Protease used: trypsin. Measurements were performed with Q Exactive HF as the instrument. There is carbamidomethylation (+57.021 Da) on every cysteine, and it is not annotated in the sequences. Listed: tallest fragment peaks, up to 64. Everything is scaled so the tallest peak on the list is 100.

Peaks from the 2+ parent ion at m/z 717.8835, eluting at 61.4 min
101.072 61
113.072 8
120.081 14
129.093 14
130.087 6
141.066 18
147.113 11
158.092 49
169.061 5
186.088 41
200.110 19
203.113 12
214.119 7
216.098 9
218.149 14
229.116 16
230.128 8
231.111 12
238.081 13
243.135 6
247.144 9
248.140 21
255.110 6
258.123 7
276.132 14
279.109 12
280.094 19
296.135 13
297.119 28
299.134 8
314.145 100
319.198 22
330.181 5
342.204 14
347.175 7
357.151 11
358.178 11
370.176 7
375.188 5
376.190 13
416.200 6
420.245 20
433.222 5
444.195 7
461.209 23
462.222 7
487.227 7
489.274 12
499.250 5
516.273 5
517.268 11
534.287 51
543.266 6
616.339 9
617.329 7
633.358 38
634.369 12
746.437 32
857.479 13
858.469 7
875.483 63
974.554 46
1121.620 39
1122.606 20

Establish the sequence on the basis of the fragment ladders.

The precursor is at m/z 717.8835, its charge is 2+, and its neutral mass is 1433.752 Da.

Take water plus a proton (19.018) as the start and read the y series from the C-terminus:
y1 147.113: +128.095 = K
y2 218.149: +71.036 = A
y3 319.198: +101.049 = T
y4 420.245: +101.047 = T
y5 534.287: +114.042 = N
y6 633.358: +99.071 = V
y7 746.437: +113.079 = L/I
y8 875.483: +129.046 = E
y9 974.554: +99.071 = V
y10 1121.620: +147.066 = F
Gap between the last y ion and the whole peptide (MH+): 313.14 = a gap of unknown composition

In the b series, reading runs from the N-terminus and begins at a proton (1.007):
b2 186.088: +185.081 = a gap consistent with A + N, or G + Q
b3 314.145: +128.057 = Q
b4 461.209: +147.064 = F

That gives <gap 185.081>QFVELVNTTAK; these steps do not settle the rest. Leu and Ile weigh the same, so both are written L.

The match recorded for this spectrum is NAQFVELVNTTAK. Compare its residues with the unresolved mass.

Gap 185.081 -> NA (185.080)
Calculated mass 1433.751 Da; observed 1433.752 Da.

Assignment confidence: 0.99
Identified fragments: immonium Q = 101.072, immonium F = 120.081, y1-NH3 = 130.087, y1 = 147.113, a2 = 158.092, b2-NH3 = 169.061, b2 = 186.088, int(VN) = 214.119, int(NT) = 216.098, y2 = 218.149, int(VE) = 229.116, int(EL) = 243.135, int(FV) = 247.144, int(QF-CO) = 248.140, int(QF) = 276.132, b3-H2O = 296.135, b3-NH3 = 297.119, b3 = 314.145, y3 = 319.198, int(VEL) = 342.204, int(FVE-H2O) = 358.178, int(FVE) = 376.190, y4 = 420.245, a4 = 433.222, b4 = 461.209, int(FVEL) = 489.274, y5-H2O = 516.273, y5-NH3 = 517.268, y5 = 534.287, y6-NH3 = 616.339, y6 = 633.358, y7 = 746.437, y8-H2O = 857.479, y8 = 875.483, y9 = 974.554, y10 = 1121.620